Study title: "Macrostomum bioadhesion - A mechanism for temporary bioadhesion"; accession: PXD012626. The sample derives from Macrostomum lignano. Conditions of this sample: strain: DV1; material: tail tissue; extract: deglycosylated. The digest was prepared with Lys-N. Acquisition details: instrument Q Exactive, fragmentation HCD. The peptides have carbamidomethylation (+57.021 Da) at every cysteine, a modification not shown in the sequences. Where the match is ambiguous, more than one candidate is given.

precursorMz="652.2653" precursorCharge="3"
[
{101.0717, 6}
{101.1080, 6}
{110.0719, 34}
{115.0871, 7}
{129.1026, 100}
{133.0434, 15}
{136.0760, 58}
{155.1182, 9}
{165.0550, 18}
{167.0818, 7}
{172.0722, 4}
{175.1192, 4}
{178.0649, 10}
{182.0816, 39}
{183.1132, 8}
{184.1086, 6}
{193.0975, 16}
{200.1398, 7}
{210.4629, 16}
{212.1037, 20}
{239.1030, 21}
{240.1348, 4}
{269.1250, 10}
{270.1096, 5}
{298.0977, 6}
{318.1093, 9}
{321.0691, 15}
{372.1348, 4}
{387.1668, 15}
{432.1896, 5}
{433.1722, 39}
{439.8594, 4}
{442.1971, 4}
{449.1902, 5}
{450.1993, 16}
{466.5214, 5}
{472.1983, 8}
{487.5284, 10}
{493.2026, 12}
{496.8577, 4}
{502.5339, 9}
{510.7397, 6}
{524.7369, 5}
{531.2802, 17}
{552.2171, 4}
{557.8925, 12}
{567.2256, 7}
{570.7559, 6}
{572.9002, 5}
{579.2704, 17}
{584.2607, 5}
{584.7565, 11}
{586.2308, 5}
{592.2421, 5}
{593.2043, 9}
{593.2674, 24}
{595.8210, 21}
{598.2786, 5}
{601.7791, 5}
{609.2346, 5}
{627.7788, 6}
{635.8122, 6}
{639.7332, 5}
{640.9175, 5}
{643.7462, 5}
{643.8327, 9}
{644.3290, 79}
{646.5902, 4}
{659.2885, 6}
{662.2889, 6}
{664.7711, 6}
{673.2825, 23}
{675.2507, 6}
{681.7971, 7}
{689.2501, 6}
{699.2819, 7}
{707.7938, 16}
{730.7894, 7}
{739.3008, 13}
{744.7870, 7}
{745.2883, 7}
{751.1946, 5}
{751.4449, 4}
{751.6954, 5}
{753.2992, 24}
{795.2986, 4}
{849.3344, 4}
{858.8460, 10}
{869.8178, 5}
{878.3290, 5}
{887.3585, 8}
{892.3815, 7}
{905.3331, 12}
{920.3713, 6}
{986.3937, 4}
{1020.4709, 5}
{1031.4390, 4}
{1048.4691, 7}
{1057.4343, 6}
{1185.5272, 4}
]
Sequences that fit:
1. KATCCRDGVHCCPNGY - firm, 99%
PTMs: only the fixed ones
Explained intensity: 40%
Backbone bonds with an ion: 8 of 15
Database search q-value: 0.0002
Residues the ladder does not order: K1-A2, T3-D7, G8-V9, P13-N14
Labelled peaks:
- 101.1080: a1
- 110.0719: Imm-H
- 133.0434: Imm-C(cam)
- 136.0760: Imm-Y
- 182.0816: y1
- 183.1132: b2-NH3
- 200.1398: b2
- 239.1030: y2
- 269.1250: int(PNG)
- 372.1348: int(CPN)
- 432.1896: y4-H2O
- 433.1722: y4-NH3
- 450.1993: y4
- 524.7369: b9 2+
- 584.2607: b10-H2O 2+
- 584.7565: b10-NH3 2+
- 593.2043: y5-NH3
- 593.2674: b10 2+
- 646.5902: precursor-NH3 3+
- 664.7711: b11-NH3 2+
- 673.2825: b11 2+
- 744.7870: b12-NH3 2+
- 745.2883: b12-NH3 2+ 13C
- 753.2992: b12 2+
- 858.8460: b14 2+
- 869.8178: y14-NH3 2+
- 878.3290: y14 2+
- 887.3585: b15 2+
- 892.3815: b7
- 905.3331: y15-NH3 2+
- 1020.4709: a9
- 1031.4390: b9-NH3
- 1048.4691: b9
- 1185.5272: b10